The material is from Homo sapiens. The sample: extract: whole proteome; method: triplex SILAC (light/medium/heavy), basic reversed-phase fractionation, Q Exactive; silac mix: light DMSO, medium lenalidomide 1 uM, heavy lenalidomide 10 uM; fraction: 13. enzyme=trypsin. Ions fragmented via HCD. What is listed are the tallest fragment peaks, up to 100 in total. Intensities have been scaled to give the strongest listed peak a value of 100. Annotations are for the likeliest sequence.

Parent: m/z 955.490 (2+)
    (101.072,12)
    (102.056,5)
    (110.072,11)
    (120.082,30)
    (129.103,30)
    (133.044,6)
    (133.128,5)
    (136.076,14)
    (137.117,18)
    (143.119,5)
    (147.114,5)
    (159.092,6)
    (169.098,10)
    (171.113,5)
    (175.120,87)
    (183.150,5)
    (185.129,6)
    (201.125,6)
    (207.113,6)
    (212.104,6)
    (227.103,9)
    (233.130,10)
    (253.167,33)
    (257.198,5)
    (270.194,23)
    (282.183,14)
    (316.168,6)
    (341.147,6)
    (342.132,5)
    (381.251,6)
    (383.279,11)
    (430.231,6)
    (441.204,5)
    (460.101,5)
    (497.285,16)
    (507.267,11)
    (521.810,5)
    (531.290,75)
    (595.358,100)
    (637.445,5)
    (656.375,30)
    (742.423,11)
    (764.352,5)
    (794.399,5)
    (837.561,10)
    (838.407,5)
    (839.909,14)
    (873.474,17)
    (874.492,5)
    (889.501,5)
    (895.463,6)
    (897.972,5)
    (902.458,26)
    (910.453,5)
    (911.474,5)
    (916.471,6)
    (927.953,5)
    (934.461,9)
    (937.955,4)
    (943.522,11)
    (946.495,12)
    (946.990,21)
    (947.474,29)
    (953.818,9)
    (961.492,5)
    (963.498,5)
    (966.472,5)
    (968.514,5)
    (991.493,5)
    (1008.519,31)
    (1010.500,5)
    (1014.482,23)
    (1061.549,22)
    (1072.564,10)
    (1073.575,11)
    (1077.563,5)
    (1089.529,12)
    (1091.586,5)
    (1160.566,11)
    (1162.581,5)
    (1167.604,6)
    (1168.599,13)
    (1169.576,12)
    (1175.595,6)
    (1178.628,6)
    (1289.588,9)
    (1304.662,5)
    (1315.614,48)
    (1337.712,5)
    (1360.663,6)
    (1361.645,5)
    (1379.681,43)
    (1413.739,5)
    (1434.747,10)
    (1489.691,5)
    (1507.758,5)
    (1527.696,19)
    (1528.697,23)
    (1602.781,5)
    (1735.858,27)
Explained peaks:
- y1 +R, 175.120
- y4 +QID, 531.290
- y9, 1008.519
- y11 +FC[+57.0215], 1315.614
- y13 +PD, 1527.696
- y13^2, 764.352
- b2 +LR, 270.194
- b3 +I, 383.279
- b5 +PD, 595.358
- b6 +F, 742.423
- b7 +C[+57.0215], 902.458
- b10 +PPA, 1167.604
- b12 +PD, 1379.681
- b13 +Q, 1507.758
- b15 +ID, 1735.858
- y9-17, 991.493
- b2-17, 253.167
- internal PA, 169.098
- internal PDQ, 341.147
- immonium Q, 101.072
- immonium F, 120.082
- immonium C(cam), 133.044
- y13 13C, 1528.697
Rank 1: LRIPDFC[+57.0215]PPAPDQIDR (99%)
Modified residues: carbamidomethylation on C7
Molecular formula: C84H132N24O25S
Calculated monoisotopic mass: 1908.9516 Da
Intensity explained: 49%
Bonds covered: 9 of 15
Order not fixed by the main ion series: L1-R2, P4-D5, P8-A10, P11-D12, I14-D15